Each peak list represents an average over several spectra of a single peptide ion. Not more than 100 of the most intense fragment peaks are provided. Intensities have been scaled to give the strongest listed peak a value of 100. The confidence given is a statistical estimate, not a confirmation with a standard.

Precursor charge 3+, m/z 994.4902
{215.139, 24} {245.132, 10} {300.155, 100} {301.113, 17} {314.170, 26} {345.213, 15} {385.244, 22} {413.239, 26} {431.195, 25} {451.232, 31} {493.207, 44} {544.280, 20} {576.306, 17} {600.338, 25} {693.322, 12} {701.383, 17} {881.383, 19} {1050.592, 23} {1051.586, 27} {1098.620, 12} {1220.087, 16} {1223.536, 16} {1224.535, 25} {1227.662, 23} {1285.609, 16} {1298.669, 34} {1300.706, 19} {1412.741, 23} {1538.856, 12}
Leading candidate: VAEIMVDQGLSDDFYAEQLRTPNLEK, very likely
PTMs: none; Monoisotopic mass: 2980.4488 Da; Explained intensity: 41%; From protein: S-formylglutathione hydrolase FrmB (frmB, P51025); Residues the ladder does not order: V1-E3, V6-A16, Q18-R20, P22-K26
Marked peaks:
b3 300.155
internal-DQG 301.113
internal-AEI 314.170
a4 385.244
b4 413.239
b5 544.280
y5 600.338
y6 701.383
y9 1098.620
y10 1227.662

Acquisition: Origin (species): Escherichia coli. Fragmentation method: HCD.